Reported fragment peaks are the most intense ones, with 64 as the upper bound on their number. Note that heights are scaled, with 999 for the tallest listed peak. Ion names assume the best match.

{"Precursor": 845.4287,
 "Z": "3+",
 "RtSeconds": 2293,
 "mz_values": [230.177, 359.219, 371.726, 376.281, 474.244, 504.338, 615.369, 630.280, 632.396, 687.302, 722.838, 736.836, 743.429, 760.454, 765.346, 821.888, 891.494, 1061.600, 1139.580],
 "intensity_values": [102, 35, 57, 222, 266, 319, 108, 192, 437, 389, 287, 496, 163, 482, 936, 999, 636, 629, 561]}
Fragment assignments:
- 376.281: y(1)
- 474.244: b(2)
- 504.338: y(2)
- 615.369: y(3)-NH3
- 630.280: b(8)++
- 632.396: y(3)
- 687.302: b(9)++
- 736.836: b(10)++
- 743.429: y(4)-NH3
- 760.454: y(4)
- 765.346: b(11)++
- 821.888: b(12)++
- 891.494: y(5)
- 1061.600: y(7)
Matches:
* (+229.16)-EDSARVY(+79.97)ENVGLMQQQK(+229.16) with an M+1 precursor - almost certain, 98%
Matched intensity: 86%
Bonds covered: 10 of 16
Protein match: Tyrosine-protein phosphatase non-receptor type 11 (PTPN11, Q06124)
Position in protein: 574-590
Taxon: Homo sapiens
Order taken from the database: E1-D2, S3-E8

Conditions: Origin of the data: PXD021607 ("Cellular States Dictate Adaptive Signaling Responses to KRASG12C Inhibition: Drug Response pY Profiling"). The sample analysed here came from Homo sapiens. The study asks how KRAS G12C mutant lung cancer cell lines adapt their signaling after short-term treatment with the covalent KRAS G12C inhibitor ARS-1620. Phosphotyrosine peptides from untreated and treated cell lines were enriched, TMT-multiplexed and profiled to compare signaling between epithelial and mesenchymal subtypes. Recorded for this sample: material: KRAS G12C lung cancer cell lines; genotype: KRAS G12C; extract: phosphotyrosine peptide enrichment (anti-pY-1000 and IMAC). Protease used: trypsin. MS/MS acquired on Q Exactive.